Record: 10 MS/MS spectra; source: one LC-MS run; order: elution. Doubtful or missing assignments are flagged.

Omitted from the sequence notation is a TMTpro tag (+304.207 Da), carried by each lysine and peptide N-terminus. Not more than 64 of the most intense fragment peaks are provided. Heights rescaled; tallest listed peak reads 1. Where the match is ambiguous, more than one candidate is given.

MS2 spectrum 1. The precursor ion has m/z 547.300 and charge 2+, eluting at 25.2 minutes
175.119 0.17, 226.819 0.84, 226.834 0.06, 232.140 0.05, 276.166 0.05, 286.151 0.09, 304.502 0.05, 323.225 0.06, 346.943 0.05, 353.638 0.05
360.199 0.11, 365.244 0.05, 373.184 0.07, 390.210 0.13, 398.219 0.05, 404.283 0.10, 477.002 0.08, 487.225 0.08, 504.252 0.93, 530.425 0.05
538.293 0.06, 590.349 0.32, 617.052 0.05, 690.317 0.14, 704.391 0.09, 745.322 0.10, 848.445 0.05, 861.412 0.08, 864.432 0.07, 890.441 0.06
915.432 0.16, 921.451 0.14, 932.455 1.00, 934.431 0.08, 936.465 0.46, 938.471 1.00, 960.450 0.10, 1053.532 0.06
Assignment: VGENQSR (doubtful)
Peaks accounted for:
175.119 0.17 = y1, 226.819 0.84 = ?, 226.834 0.06 = ?, 232.140 0.05 = ?, 276.166 0.05 = ?, 286.151 0.09 = ?, 304.502 0.05 = ?, 323.225 0.06 = ?, 346.943 0.05 = ?, 353.638 0.05 = ?
360.199 0.11 = ?, 365.244 0.05 = ?, 373.184 0.07 = y3-NH3, 390.210 0.13 = y3, 398.219 0.05 = ?, 404.283 0.10 = b1, 477.002 0.08 = ?, 487.225 0.08 = y4-NH3, 504.252 0.93 = y4, 530.425 0.05 = ?
538.293 0.06 = precursor-H2O²⁺, 590.349 0.32 = b3, 617.052 0.05 = ?, 690.317 0.14 = y6, 704.391 0.09 = b4, 745.322 0.10 = ?, 848.445 0.05 = ?, 861.412 0.08 = ?, 864.432 0.07 = ?, 890.441 0.06 = ?
915.432 0.16 = ?, 921.451 0.14 = ?, 932.455 1.00 = ?, 934.431 0.08 = ?, 936.465 0.46 = ?, 938.471 1.00 = ?, 960.450 0.10 = ?, 1053.532 0.06 = ?

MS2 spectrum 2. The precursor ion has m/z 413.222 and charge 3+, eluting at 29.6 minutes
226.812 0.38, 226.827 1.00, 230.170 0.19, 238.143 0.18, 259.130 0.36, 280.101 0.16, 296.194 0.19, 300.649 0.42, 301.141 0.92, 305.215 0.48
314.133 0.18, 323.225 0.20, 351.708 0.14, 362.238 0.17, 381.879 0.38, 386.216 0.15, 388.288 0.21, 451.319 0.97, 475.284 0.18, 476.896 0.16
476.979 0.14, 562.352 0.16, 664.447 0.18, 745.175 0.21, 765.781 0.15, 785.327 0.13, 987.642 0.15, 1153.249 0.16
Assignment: no confident match

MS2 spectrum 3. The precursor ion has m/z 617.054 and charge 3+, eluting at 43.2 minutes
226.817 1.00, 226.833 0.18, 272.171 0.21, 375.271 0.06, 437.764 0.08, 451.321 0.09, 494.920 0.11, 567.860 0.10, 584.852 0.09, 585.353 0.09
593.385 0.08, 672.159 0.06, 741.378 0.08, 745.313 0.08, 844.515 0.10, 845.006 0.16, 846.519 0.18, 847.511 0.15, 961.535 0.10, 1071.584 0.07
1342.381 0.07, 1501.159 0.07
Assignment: no confident match

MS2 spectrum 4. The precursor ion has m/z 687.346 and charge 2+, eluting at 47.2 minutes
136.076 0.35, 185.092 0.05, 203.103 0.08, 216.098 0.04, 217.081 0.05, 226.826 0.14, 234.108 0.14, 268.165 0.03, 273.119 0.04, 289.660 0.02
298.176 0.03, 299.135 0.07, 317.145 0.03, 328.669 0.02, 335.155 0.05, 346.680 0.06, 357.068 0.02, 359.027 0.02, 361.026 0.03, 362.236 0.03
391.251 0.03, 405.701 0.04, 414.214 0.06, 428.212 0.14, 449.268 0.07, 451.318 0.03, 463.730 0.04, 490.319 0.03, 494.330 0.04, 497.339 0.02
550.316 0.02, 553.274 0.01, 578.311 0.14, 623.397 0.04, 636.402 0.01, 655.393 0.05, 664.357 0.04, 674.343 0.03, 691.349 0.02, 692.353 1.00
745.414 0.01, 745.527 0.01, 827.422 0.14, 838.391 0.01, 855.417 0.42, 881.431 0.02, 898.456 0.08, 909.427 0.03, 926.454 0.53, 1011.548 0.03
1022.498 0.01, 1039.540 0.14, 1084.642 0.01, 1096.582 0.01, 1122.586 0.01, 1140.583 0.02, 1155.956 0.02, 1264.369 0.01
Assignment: no peptide assigned

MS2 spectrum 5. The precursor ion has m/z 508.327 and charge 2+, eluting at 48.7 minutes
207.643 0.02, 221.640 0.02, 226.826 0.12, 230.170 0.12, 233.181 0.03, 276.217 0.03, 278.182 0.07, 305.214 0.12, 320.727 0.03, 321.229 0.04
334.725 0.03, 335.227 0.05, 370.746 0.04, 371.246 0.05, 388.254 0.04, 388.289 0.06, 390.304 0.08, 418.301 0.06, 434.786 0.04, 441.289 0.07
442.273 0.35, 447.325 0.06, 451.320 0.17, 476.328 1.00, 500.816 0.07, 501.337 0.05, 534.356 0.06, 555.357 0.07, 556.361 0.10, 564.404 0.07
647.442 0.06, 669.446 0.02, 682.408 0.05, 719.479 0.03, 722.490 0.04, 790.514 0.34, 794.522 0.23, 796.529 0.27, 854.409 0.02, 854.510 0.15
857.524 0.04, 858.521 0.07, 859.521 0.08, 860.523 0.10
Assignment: unassigned

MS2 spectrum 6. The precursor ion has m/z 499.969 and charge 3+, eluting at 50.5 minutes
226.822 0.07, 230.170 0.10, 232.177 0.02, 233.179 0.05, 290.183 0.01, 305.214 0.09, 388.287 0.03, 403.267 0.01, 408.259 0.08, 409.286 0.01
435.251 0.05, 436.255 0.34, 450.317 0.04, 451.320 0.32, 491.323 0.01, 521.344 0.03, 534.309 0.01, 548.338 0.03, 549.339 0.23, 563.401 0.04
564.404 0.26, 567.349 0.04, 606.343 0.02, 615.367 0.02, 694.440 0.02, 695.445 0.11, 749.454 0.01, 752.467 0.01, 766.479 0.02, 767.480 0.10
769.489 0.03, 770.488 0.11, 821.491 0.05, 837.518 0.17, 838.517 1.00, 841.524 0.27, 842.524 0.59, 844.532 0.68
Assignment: unidentified

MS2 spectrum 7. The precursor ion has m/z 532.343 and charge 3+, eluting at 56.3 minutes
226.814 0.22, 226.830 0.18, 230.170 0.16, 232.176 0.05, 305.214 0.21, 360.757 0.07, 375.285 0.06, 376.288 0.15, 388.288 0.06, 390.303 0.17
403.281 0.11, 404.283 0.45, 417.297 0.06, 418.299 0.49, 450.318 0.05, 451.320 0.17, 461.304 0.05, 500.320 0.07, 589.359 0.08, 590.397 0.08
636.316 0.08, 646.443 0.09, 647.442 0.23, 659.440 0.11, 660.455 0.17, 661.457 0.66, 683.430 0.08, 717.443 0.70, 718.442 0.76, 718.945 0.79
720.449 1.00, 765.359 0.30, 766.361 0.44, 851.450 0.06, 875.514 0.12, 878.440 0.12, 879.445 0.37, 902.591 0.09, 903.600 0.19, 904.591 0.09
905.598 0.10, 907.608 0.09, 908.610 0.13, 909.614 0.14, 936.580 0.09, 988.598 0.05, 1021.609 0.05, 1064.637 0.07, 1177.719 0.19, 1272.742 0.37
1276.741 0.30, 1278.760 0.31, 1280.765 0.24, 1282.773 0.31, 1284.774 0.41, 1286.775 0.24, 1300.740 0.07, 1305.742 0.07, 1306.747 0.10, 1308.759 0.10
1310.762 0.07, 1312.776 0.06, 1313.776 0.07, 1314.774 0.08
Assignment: ILQSEIKR (leaning)
Peaks accounted for:
226.814 0.22 = ?, 226.830 0.18 = ?, 230.170 0.16 = ?, 232.176 0.05 = ?, 305.214 0.21 = whole tag, 360.757 0.07 = y3²⁺, 375.285 0.06 = ?, 376.288 0.15 = ?, 388.288 0.06 = ?, 390.303 0.17 = a1
403.281 0.11 = ?, 404.283 0.45 = ?, 417.297 0.06 = ?, 418.299 0.49 = b1, 450.318 0.05 = ?, 451.320 0.17 = ?, 461.304 0.05 = ?, 500.320 0.07 = ?, 589.359 0.08 = y7²⁺, 590.397 0.08 = y2-NH3
636.316 0.08 = ?, 646.443 0.09 = ?, 647.442 0.23 = ?, 659.440 0.11 = b3, 660.455 0.17 = ?, 661.457 0.66 = ?, 683.430 0.08 = ?, 717.443 0.70 = ?, 718.442 0.76 = ?, 718.945 0.79 = ?
720.449 1.00 = ?, 765.359 0.30 = ?, 766.361 0.44 = ?, 851.450 0.06 = ?, 875.514 0.12 = b5, 878.440 0.12 = ?, 879.445 0.37 = ?, 902.591 0.09 = ?, 903.600 0.19 = ?, 904.591 0.09 = ?
905.598 0.10 = ?, 907.608 0.09 = ?, 908.610 0.13 = ?, 909.614 0.14 = ?, 936.580 0.09 = y5, 988.598 0.05 = b6, 1021.609 0.05 = ?, 1064.637 0.07 = y6, 1177.719 0.19 = y7, 1272.742 0.37 = ?
1276.741 0.30 = ?, 1278.760 0.31 = ?, 1280.765 0.24 = ?, 1282.773 0.31 = ?, 1284.774 0.41 = ?, 1286.775 0.24 = ?, 1300.740 0.07 = ?, 1305.742 0.07 = ?, 1306.747 0.10 = ?, 1308.759 0.10 = ?
1310.762 0.07 = ?, 1312.776 0.06 = ?, 1313.776 0.07 = ?, 1314.774 0.08 = ?

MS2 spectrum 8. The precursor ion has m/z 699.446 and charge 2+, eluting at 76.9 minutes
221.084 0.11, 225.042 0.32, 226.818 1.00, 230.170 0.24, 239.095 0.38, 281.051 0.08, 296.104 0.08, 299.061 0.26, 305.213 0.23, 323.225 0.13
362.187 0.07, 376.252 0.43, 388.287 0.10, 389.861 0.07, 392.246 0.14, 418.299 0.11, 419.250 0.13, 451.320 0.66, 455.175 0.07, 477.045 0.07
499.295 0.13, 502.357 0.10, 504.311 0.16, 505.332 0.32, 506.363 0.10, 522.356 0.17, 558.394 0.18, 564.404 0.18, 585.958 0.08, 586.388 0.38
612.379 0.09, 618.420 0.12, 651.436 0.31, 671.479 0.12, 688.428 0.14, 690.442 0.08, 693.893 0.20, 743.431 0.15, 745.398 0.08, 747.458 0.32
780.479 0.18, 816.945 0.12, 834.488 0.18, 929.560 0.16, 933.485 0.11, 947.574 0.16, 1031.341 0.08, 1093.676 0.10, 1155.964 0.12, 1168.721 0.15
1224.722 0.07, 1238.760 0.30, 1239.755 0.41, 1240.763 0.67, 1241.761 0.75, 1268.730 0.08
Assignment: SLLESLK (fairly confident)
Peaks accounted for:
221.084 0.11 = ?, 225.042 0.32 = ?, 226.818 1.00 = ?, 230.170 0.24 = ?, 239.095 0.38 = ?, 281.051 0.08 = ?, 296.104 0.08 = ?, 299.061 0.26 = ?, 305.213 0.23 = whole tag, 323.225 0.13 = ?
362.187 0.07 = ?, 376.252 0.43 = ?, 388.287 0.10 = ?, 389.861 0.07 = ?, 392.246 0.14 = b1, 418.299 0.11 = ?, 419.250 0.13 = ?, 451.320 0.66 = y1, 455.175 0.07 = ?, 477.045 0.07 = ?
499.295 0.13 = ?, 502.357 0.10 = ?, 504.311 0.16 = ?, 505.332 0.32 = b2, 506.363 0.10 = ?, 522.356 0.17 = ?, 558.394 0.18 = ?, 564.404 0.18 = y2, 585.958 0.08 = ?, 586.388 0.38 = ?
612.379 0.09 = ?, 618.420 0.12 = b3, 651.436 0.31 = y3, 671.479 0.12 = ?, 688.428 0.14 = ?, 690.442 0.08 = precursor-H2O²⁺, 693.893 0.20 = ?, 743.431 0.15 = ?, 745.398 0.08 = ?, 747.458 0.32 = b4
780.479 0.18 = y4, 816.945 0.12 = ?, 834.488 0.18 = b5, 929.560 0.16 = b6-H2O, 933.485 0.11 = ?, 947.574 0.16 = b6, 1031.341 0.08 = ?, 1093.676 0.10 = ?, 1155.964 0.12 = ?, 1168.721 0.15 = ?
1224.722 0.07 = ?, 1238.760 0.30 = ?, 1239.755 0.41 = ?, 1240.763 0.67 = ?, 1241.761 0.75 = ?, 1268.730 0.08 = ?

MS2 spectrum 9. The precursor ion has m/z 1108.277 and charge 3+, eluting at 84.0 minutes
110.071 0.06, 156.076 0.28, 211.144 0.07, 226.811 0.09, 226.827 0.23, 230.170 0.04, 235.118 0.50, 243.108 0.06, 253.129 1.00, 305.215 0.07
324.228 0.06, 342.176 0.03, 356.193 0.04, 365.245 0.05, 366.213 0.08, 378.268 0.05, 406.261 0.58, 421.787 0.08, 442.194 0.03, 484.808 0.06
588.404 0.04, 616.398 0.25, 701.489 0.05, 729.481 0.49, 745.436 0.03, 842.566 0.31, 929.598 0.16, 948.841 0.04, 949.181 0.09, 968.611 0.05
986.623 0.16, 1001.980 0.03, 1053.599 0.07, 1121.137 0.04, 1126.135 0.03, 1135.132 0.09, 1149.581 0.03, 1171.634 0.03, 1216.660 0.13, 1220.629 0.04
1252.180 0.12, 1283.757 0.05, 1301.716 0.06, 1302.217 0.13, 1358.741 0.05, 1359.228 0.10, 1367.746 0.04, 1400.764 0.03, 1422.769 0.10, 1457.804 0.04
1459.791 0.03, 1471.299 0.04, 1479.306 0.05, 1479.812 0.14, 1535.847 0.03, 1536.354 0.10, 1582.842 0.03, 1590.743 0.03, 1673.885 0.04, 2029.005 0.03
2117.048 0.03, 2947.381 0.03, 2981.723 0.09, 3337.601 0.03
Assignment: not identified

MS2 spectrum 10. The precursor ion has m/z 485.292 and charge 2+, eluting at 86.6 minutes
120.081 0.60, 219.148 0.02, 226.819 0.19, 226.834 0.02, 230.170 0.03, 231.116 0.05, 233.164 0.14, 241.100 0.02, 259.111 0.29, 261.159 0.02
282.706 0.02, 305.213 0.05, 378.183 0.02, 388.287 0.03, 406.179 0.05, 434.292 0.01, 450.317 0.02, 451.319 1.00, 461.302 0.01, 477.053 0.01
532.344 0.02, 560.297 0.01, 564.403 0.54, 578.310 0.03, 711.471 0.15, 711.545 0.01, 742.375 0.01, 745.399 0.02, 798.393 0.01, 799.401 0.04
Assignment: no confident match

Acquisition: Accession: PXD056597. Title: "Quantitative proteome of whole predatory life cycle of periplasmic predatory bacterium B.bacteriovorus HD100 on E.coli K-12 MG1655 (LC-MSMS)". Source species: Bdellovibrio bacteriovorus HD100. Sample details: strain: HD100 and K-12 MG1655; material: cell pellet; genotype: wild type; medium: Ca/HEPES buffer. Proteins were subjected to digestion with trypsin. Instrument of acquisition: Orbitrap Fusion Lumos.